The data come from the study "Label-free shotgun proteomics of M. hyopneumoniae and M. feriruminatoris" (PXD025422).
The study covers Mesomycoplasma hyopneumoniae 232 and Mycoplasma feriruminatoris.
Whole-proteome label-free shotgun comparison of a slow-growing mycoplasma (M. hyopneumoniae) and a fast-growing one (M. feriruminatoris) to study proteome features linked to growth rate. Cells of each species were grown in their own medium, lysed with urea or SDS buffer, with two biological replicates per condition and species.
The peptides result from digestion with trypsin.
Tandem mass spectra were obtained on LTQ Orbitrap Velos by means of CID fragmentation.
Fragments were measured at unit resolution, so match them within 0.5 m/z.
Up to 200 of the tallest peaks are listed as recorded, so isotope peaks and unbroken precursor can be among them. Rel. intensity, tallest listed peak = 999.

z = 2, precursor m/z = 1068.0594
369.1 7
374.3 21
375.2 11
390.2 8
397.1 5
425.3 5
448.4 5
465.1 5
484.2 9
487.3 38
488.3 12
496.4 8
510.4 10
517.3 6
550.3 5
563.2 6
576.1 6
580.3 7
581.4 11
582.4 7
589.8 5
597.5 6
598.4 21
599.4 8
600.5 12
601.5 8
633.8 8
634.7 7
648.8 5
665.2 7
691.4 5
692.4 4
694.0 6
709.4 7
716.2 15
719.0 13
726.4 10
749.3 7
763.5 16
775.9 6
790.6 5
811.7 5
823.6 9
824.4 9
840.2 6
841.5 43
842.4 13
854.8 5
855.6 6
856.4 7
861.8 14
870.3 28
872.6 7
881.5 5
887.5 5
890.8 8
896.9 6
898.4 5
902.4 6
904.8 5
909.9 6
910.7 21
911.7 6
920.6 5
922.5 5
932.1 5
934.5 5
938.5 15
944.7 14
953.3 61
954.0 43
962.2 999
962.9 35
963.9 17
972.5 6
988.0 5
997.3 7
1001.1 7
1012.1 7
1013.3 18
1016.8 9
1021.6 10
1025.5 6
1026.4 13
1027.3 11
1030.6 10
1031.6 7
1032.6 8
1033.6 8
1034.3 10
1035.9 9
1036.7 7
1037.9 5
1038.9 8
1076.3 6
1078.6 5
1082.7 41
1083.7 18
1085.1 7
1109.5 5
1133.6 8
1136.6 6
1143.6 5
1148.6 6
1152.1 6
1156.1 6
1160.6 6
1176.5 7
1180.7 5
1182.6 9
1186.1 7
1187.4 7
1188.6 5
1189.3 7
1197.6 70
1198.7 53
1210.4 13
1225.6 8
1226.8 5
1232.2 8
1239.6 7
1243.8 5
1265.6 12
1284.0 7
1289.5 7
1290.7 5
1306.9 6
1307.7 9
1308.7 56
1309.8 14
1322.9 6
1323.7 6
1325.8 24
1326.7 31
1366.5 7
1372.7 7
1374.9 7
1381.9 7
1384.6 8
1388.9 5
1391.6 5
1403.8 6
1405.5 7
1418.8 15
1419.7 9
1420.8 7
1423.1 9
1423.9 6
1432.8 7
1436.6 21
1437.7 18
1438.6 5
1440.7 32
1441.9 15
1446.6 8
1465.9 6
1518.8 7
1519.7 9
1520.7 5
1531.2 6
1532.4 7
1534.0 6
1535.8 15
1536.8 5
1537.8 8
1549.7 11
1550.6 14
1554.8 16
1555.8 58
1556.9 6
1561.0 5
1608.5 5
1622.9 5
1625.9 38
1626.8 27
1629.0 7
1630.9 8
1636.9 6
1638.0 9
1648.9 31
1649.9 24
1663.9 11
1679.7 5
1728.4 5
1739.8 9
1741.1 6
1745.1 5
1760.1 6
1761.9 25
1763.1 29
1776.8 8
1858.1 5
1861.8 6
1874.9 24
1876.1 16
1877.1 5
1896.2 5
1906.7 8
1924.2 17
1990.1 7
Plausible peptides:
1. IVPSLANDQN[Deamidated]GDFYIILNK	0.85
Explained intensity: 49%
Cleavages seen: 10 of 18
Protein: DUF31 domain-containing protein (mhp244, Q601F8)
Position in protein: 406-424
Taxon: Mesomycoplasma hyopneumoniae
Matched peaks: 374.3 y_3 +LNK, 487.3 y_4 +I, 910.7 y_7 +FYI, 1082.7 y_9 +GD, 1325.8 y_11 +QN[Deamidated], 1440.7 y_12 +D, 1625.9 y_14 +AN, 870.3 y_15++ +L, 962.2 y_17++ +PS, 1648.9 b_15, 1761.9 b_16 +I, 1874.9 b_17 +L, 1308.7 y_11-NH3, 953.3 y_17-H2O++, 488.3 y_4 iso1, 911.7 y_7 iso1, 1083.7 y_9 iso1, 1309.8 y_11-NH3 iso1, 1441.9 y_12 iso1, 1626.8 y_14 iso1, 1649.9 b_15 iso1, 1763.1 b_16 iso1, 1876.1 b_17 iso1